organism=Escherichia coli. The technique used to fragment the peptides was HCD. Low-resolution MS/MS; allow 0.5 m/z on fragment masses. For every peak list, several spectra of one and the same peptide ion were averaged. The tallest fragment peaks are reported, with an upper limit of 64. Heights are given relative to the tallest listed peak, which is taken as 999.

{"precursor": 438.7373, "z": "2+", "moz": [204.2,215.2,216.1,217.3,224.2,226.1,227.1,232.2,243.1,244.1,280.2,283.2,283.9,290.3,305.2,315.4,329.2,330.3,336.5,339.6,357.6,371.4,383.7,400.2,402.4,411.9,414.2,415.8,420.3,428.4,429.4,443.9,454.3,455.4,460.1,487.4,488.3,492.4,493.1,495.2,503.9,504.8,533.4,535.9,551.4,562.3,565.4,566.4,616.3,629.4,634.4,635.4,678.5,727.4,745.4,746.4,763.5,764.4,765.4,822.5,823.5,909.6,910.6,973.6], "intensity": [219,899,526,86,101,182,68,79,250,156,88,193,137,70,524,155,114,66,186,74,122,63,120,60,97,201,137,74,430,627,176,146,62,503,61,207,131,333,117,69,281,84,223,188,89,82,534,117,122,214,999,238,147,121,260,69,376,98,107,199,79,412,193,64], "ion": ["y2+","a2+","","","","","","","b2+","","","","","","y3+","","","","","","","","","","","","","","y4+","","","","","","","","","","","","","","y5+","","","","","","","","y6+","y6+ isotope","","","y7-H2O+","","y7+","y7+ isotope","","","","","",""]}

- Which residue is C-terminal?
  K, lysine.

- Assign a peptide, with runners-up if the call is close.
  1. LETLDTGK - probable